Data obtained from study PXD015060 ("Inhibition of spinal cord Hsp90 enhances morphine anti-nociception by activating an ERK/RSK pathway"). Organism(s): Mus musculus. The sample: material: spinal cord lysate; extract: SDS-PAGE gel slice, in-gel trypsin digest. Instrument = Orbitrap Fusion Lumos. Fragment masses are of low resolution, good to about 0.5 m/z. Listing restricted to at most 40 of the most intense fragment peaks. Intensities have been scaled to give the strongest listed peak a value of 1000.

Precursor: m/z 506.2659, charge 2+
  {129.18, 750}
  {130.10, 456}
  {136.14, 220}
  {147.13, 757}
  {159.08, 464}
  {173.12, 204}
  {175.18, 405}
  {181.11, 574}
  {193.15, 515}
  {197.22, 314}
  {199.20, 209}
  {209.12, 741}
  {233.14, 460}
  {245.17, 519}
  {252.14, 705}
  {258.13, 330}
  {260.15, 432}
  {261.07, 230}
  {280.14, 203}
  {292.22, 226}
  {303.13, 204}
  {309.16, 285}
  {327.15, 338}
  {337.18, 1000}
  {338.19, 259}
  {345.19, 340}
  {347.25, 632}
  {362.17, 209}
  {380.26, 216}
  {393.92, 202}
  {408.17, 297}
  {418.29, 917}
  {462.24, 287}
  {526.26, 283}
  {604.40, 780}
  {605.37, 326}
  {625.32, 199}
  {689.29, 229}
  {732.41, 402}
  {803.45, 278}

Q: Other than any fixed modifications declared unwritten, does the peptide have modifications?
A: Yes, ammonia loss on the N-terminus.

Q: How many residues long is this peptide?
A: Residue count: 10.

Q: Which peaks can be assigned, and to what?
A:
ion	m/z
y1 +K	147.13
y2 +I	260.15
y3 +S	347.25
y4 +A	418.29
y5 +W	604.40
y7 +GA	732.41
y8 +A	803.45
b2 +(-17.03)-QP	209.12
b3 +A	280.14
b4 +G	337.18
b5 +A	408.17
y1-H2O	129.18
a2	181.11
a3	252.14
a4	309.16
a5	380.26
W immonium	159.08
y5 M+1	605.37

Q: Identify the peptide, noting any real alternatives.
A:
1) (-17.03)-QPAGAWASIK - 99%

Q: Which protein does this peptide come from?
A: A-kinase anchor protein 5 (Akap5, D3YVF0), residues 72 to 81.

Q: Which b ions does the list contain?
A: b2, b3, b4 and b5.

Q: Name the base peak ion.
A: mz=337.18; ion=b4; description=the first 4 residues (QPAG), charge 1+

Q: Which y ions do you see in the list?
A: y1, y2, y3, y4, y5, y7 and y8.